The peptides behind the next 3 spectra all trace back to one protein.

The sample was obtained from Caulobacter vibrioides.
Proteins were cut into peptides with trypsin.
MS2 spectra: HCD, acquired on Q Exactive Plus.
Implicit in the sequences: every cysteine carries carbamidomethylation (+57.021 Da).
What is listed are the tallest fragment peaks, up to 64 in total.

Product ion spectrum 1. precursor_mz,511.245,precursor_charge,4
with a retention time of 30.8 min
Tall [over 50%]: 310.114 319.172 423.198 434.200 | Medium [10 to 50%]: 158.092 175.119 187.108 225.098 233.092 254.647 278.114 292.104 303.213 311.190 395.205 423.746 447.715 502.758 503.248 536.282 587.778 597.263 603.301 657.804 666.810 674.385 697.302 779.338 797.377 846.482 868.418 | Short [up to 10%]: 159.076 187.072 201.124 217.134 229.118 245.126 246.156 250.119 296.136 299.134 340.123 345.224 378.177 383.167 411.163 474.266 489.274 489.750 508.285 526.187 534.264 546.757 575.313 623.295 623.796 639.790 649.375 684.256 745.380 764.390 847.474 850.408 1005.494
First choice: GDHLILDADSHASIYDGSR - 0.99
Peaks accounted for: y1 175.119, y3 319.172, y4 434.200, y5 597.263, y5^2+ 299.134, y7 797.377, y8 868.418, y10^2+ 546.757, y12^2+ 639.790, y13^2+ 697.302, b3 310.114, b4 423.198, b5 536.282, b7 764.390, b11^2+ 587.778, b12^2+ 623.295, b13^2+ 666.810, y1-NH3 158.092, y2-NH3 245.126, y8-H2O 850.408, b3-H2O 292.104, b13-H2O^2+ 657.804, a4 395.205, a5 508.285, internal-AS 159.076, internal-DA 187.072, internal-SI 201.124, internal-SH 225.098, internal-LD 229.118, internal-SHA 296.136, internal-DSH 340.123, internal-SHAS 383.167, internal-ADSH 411.163, b12^2+ isotope 623.796

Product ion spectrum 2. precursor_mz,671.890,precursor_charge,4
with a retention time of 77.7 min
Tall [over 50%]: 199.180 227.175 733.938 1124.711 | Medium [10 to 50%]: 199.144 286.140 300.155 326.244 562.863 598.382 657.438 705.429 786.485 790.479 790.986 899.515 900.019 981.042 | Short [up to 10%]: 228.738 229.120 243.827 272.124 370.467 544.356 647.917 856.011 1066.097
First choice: LIVVEGIYSMIGDVAPLKEIAAVKR - 0.99
Peaks accounted for: y5 544.356, y6 657.438, y7 786.485, y10 1124.711, y10^2+ 562.863, y11^2+ 598.382, y12^2+ 647.917, y13^2+ 705.429, y14^2+ 733.938, y15^2+ 790.479, y16^2+ 856.011, y17^2+ 899.515, y18^2+ 981.042, y20^2+ 1066.097, b2 227.175, b3 326.244, a2 199.180, internal-VV 199.144, internal-VE 229.120, internal-GDV 272.124, internal-VEG 286.140, internal-EGI 300.155, y15^2+ isotope 790.986, y17^2+ isotope 900.019

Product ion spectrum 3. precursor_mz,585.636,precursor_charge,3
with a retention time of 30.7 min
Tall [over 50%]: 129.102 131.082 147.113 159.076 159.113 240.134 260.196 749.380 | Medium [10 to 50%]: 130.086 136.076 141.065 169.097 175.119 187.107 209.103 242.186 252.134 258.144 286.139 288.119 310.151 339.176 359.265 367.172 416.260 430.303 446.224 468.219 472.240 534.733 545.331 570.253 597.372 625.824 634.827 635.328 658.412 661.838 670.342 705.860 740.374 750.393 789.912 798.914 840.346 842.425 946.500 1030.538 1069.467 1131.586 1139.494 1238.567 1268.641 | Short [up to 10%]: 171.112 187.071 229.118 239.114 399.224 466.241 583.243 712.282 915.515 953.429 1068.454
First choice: ASVSAAHTDEQIDAVLK - 0.99
Peaks accounted for: y1 147.113, y2 260.196, y3 359.265, y4 430.303, y5 545.331, y6 658.412, y8 915.515, y9 1030.538, y10 1131.586, y11 1268.641, y11^2+ 634.827, y12^2+ 670.342, y13^2+ 705.860, y14^2+ 749.380, y15^2+ 798.914, y16^2+ 842.425, b2 159.076, b3 258.144, y1-H2O 129.102, y1-NH3 130.086, y2-H2O 242.186, y11-H2O^2+ 625.824, y12-NH3^2+ 661.838, y14-H2O^2+ 740.374, y15-H2O^2+ 789.912, b2-H2O 141.065, b3-H2O 240.134, a2 131.082, internal-SV-CO 159.113, internal-SV-H2O 169.097, internal-AV 171.112, internal-DA 187.071, internal-SV 187.107, internal-AH 209.103, internal-ID 229.118, internal-HT 239.114, internal-DAV 286.139, internal-AHT 310.151, internal-SAAH 367.172, internal-IDAV 399.224, y11^2+ isotope 635.328

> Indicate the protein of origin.
Serine palmitoyltransferase (spt, A0A0H3C7E9).

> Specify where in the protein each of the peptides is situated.
GDHLILDADSHASIYDGSR (127-145), LIVVEGIYSMIGDVAPLKEIAAVKR (177-201), ASVSAAHTDEQIDAVLK (368-384).

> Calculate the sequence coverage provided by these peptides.
15%, that is 61 of 404 residues.